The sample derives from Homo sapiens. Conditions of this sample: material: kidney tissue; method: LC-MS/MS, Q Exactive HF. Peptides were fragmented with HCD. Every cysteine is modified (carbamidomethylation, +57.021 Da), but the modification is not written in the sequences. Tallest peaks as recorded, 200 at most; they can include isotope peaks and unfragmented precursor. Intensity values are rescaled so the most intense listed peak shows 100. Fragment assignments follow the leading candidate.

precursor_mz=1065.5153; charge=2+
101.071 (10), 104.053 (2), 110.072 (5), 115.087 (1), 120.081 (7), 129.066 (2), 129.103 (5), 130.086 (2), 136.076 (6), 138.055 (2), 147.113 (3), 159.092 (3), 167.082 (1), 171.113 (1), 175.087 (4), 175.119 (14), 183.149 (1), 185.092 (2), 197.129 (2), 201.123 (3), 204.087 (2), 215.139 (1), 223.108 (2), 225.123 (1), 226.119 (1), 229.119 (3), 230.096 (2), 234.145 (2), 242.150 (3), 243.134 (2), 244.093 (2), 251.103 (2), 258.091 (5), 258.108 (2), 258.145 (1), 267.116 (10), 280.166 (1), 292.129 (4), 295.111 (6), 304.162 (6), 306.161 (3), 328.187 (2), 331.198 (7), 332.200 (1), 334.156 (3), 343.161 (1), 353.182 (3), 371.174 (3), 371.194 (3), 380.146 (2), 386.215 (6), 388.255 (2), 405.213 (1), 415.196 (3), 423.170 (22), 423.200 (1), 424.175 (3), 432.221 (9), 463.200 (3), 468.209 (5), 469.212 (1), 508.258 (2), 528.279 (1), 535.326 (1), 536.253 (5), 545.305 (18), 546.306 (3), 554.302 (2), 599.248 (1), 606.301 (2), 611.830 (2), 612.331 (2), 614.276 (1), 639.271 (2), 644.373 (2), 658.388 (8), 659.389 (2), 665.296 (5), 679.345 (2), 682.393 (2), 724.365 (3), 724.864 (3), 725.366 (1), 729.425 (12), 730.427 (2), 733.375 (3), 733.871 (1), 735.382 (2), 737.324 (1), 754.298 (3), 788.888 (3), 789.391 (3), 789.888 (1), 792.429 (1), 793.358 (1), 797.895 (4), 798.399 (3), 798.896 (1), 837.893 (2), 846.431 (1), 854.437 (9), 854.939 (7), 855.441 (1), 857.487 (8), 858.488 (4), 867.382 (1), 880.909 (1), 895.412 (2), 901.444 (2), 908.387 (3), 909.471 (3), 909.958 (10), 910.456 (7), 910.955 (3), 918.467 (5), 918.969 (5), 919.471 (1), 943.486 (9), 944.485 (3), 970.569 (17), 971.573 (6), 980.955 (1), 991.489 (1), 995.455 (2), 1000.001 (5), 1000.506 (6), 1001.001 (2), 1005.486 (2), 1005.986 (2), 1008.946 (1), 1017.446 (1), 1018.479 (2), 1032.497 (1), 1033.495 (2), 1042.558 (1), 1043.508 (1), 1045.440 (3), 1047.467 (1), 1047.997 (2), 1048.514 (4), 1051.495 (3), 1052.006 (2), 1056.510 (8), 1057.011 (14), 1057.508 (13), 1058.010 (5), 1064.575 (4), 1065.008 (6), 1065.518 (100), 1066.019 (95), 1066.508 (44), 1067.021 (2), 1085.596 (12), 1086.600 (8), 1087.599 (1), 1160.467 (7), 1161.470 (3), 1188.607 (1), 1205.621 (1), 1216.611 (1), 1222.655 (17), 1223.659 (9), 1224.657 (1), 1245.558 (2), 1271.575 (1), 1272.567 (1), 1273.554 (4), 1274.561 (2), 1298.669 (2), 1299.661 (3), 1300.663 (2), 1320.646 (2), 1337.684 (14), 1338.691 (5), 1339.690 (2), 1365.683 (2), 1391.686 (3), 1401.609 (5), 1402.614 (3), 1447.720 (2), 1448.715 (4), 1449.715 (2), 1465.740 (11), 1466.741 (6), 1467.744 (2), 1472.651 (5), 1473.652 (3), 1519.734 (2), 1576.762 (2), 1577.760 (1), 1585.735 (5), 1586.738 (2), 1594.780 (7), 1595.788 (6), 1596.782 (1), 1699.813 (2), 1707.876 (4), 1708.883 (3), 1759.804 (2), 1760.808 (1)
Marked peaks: {"175.119": "y1", "304.162": "y2", "432.221": "y3", "545.305": "y4", "658.388": "y5", "729.425": "y6", "857.487": "y7", "970.569": "y8", "1085.596": "y9", "1222.655": "y10", "611.830": "y10(2+)", "1337.684": "y11", "1465.740": "y12", "733.375": "y12(2+)", "1594.780": "y13", "797.895": "y13(2+)", "1707.876": "y14", "854.437": "y14(2+)", "918.467": "y15(2+)", "1000.001": "y16(2+)", "295.111": "b2", "423.170": "b3", "536.253": "b4", "665.296": "b5", "793.358": "b6", "908.387": "b7", "1045.440": "b8", "1160.467": "b9", "1273.554": "b10", "1401.609": "b11", "1472.651": "b12", "1585.735": "b13", "415.196": "y3-NH3", "528.279": "y4-NH3", "1205.621": "y10-NH3", "1320.646": "y11-NH3", "1447.720": "y12-H2O", "1448.715": "y12-NH3", "724.365": "y12-H2O(2+)", "724.864": "y12-NH3(2+)", "1576.762": "y13-H2O", "788.888": "y13-H2O(2+)", "909.958": "y15-NH3(2+)", "991.489": "y16-NH3(2+)", "267.116": "a2", "508.258": "a4", "1017.446": "a8", "1245.558": "a10", "1056.510": "p-H2O(2+)", "1057.011": "p-NH3(2+)", "1065.518": "p(2+)", "201.123": "internal-DL-CO", "215.139": "internal-LE-CO", "225.123": "internal-LE-H2O", "229.119": "internal-DL", "242.150": "internal-QL", "243.134": "internal-LE", "244.093": "internal-QD", "258.108": "internal-EQ", "292.129": "internal-YQ", "353.182": "internal-QLE-H2O", "371.194": "internal-QLE", "405.213": "internal-YQL", "101.071": "imm(Q)", "104.053": "imm(M)", "110.072": "imm(H)", "136.076": "imm(Y)", "424.175": "b3+i", "546.306": "y4+i", "612.331": "y10(2+)+i", "659.389": "y5+i", "725.366": "y12-NH3(2+)+i", "730.427": "y6+i", "733.871": "y12(2+)+i", "789.391": "y13-H2O(2+)+i", "789.888": "y13-H2O(2+)+2i", "798.399": "y13(2+)+i", "798.896": "y13(2+)+2i", "854.939": "y14(2+)+i", "855.441": "y14(2+)+2i", "858.488": "y7+i", "910.456": "y15-NH3(2+)+i", "910.955": "y15-NH3(2+)+2i", "918.969": "y15(2+)+i", "919.471": "y15(2+)+2i", "971.573": "y8+i", "1000.506": "y16(2+)+i", "1001.001": "y16(2+)+2i", "1057.508": "p-NH3(2+)+i", "1058.010": "p-NH3(2+)+2i", "1066.019": "p(2+)+i", "1086.600": "y9+i", "1087.599": "y9+2i", "1161.470": "b9+i", "1223.659": "y10+i", "1224.657": "y10+2i", "1274.561": "b10+i", "1338.691": "y11+i", "1339.690": "y11+2i", "1402.614": "b11+i", "1449.715": "y12-NH3+i", "1466.741": "y12+i", "1467.744": "y12+2i", "1473.652": "b12+i", "1577.760": "y13-H2O+i", "1586.738": "b13+i", "1595.788": "y13+i", "1596.782": "y13+2i", "1708.883": "y14+i"}
Top candidate: MYQLEQDHDLQAILQER
Chance of being right: 0.99
Close rivals: nothing close
Modified residues: none
Theoretical neutral mass: 2129.0212 Da
Mass error: -2.4 ppm
Source protein: ATP-dependent RNA helicase A (DHX9, Q08211)
Precursor neutral mass: 2129.016 Da